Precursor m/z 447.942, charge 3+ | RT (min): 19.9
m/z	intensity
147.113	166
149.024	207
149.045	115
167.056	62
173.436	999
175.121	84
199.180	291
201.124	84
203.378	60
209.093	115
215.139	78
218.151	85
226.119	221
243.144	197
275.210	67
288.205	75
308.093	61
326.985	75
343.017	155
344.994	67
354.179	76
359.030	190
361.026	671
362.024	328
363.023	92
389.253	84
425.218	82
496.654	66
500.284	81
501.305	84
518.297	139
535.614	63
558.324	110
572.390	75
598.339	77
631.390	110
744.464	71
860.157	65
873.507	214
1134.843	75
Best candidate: LINKELIENKK
Estimated confidence: 99%
Molecular formula: C60H108N16O18; Calculated mass: 1340.8028 Da; Bonds covered: 9 of 10; Source protein: Transcriptional regulator, LacI family (ccpA, Q18AR8); Position in protein: 310-320; Species: Clostridioides difficile; Neutral mass: 1340.804 Da; Stretches of unproven order: none
Marked peaks:
- y1, 147.113
- a2, 199.180
- y2, 275.210
- y3, 389.253
- y4-H2O, 500.284
- y8++, 501.305
- y4, 518.297
- y9++, 558.324
- y5, 631.390
- y6, 744.464
- y7, 873.507

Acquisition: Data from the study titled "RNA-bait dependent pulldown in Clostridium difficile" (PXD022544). The sample was sourced from Clostridioides difficile 630. Digestion enzyme: trypsin. Mass spectrometer Orbitrap Fusion, fragmentation HCD.